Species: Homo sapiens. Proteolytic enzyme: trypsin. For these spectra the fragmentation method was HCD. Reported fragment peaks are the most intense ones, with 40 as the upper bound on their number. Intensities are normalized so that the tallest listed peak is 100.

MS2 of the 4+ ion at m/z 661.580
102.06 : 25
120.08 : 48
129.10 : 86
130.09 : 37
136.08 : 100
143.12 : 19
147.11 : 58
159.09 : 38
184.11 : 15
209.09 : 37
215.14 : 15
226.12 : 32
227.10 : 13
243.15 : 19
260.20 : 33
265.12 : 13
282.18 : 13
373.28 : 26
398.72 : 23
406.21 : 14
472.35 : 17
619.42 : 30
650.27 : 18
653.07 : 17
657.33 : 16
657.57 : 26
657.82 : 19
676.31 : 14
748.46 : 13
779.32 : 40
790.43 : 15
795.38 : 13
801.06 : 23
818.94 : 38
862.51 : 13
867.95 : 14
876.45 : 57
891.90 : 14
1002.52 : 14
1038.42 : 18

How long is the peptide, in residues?
21 residues long.

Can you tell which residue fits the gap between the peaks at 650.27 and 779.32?
The peaks are 129.05 apart, matching glutamate (E) with residue mass 129.04.

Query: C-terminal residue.
K (lysine).

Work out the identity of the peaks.
147.11: y1+ +K, 260.20: y2+ +I, 373.28: y3+ +L, 472.35: y4+ +V, 619.42: y5+ +F, 748.46: y6+ +E, 862.51: y7+ +N, 818.94: y13++, 876.45: y14++ +N[+0.9840], 801.06: y19+++, 243.15: b2+ +NK, 406.21: b3+ +Y, 650.27: b5+ +ED, 779.32: b6+ +E, 795.38: b19+++, 129.10: y1-H2O+, 130.09: y1-NH3+, 867.95: y14-NH3++, 226.12: b2-NH3+, 657.33: prec-NH3++++, 102.06: imm E, 120.08: imm F, 136.08: imm Y, 657.57: prec-NH3++++ M+1, 657.82: prec-NH3++++ M+2

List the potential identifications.
NKYEDEIN[+0.9840]KRTEMENEFVLIK (95%)

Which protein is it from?
Keratin, type II cytoskeletal 8 (KRT8, P05787), residues 177 to 197.